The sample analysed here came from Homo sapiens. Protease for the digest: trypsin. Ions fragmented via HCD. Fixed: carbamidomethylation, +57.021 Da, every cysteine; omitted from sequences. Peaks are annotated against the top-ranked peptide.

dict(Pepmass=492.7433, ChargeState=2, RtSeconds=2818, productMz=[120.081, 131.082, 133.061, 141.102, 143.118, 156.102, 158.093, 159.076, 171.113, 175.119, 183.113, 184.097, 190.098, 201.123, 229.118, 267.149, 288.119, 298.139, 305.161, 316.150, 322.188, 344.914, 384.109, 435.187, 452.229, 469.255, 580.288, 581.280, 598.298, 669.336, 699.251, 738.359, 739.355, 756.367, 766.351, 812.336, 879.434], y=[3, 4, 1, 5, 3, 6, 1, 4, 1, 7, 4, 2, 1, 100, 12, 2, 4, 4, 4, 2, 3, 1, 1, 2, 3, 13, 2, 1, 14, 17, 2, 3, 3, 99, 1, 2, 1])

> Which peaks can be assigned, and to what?
ion	m/z
Imm-F	120.081
int(SA-CO)	131.082
y1-NH3	158.093
int(SA)	159.076
y1	175.119
a2	201.123
b2	229.118
int(SAE)	288.119
b3-H2O	298.139
y2-NH3	305.161
b3	316.150
y2	322.188
int(SAEF)	435.187
y3-NH3	452.229
y3	469.255
y4-H2O	580.288
y4	598.298
y5	669.336
y6-H2O	738.359
y6	756.367

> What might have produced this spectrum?
1. DISAEFFR	99%

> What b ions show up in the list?
b2 and b3.

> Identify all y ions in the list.
y1, y2, y3, y4, y5 and y6.

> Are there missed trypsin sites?
None.

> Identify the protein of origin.
E3 ubiquitin-protein ligase Topors (TOPORS, Q9NS56), residues 280 to 287.